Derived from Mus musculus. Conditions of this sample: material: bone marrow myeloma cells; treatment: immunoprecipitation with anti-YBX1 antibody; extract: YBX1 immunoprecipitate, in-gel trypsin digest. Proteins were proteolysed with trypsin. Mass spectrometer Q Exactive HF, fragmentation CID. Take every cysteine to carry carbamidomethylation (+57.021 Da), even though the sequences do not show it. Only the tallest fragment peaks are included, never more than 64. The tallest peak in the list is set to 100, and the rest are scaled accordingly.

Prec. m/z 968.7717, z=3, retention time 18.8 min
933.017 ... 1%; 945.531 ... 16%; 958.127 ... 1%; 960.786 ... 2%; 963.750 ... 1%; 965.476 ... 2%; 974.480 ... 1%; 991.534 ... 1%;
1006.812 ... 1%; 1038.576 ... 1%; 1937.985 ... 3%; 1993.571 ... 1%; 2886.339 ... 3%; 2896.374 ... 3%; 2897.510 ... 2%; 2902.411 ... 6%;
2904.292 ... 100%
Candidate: no confident match